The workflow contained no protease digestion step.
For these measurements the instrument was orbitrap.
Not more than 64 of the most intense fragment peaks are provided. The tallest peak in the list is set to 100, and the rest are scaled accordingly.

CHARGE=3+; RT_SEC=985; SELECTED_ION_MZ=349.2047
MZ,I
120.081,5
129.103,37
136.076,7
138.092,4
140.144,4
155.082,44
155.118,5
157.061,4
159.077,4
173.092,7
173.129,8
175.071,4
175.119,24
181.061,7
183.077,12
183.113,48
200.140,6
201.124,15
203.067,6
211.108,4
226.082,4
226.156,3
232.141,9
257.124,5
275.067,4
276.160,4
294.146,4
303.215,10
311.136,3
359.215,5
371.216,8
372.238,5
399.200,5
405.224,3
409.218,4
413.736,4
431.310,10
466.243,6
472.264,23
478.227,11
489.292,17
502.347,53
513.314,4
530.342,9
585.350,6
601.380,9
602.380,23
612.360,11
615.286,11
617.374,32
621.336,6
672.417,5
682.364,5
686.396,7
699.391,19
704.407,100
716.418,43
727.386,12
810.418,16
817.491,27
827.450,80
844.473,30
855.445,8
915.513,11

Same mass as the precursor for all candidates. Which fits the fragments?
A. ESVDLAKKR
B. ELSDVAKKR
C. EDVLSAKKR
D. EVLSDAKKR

D

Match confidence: almost certain, 99%
Matched peaks: 175.119 [y1] | 303.215 [y2] | 431.310 [y3] | 502.347 [y4] | 617.374 [y5] | 704.407 [y6] | 817.491 [y7] | 686.396 [y6-H2O] | 211.108 [b2-H2O] | 201.124 [a2]